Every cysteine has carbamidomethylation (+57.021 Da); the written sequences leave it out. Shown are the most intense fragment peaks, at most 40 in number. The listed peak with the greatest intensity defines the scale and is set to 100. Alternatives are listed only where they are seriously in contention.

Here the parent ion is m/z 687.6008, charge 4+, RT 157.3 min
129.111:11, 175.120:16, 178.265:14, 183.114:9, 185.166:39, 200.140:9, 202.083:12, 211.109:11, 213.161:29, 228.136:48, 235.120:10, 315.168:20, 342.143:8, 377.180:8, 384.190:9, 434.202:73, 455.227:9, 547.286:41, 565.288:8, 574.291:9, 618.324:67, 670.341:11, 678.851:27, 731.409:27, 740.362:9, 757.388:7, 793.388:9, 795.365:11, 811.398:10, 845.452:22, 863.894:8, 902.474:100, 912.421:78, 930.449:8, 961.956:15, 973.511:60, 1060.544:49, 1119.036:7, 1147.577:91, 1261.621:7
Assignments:
* 175.120 = y1
* 793.388 = y6
* 930.449 = y7
* 795.365 = y12++
* 863.894 = y13++
* 912.421 = y14++
* 961.956 = y15++
* 1119.036 = y18++
* 213.161 = b2
* 185.166 = a2
* 315.168 = internal SNL
Candidate: VLIANSNLVPHWATWDHFNELDR, probable, 90%
Mods: none
Calculated mass: 2746.3616 Da
Precursor mass error: +4.5 ppm
Share of listed intensity explained: 24%
Bond coverage: 9 of 22
Protein's organism: Rhizobium etli
Measured neutral mass: 2746.374 Da
Stretches of unproven order: V1-L2, I3-N5, S6-L8, W12-D16, F18-D22

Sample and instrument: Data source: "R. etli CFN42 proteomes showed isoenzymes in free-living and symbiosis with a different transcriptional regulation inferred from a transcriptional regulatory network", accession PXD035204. The sample material stems from Rhizobium etli CFN 42. Recorded for this sample: strain: CFN42; material: bacteroids from root nodules; setting: symbiosis with Phaseolus vulgaris; time: 18 days post-inoculation. The enzyme used for digestion was trypsin. Fragment spectra were generated by HCD and measured on LTQ.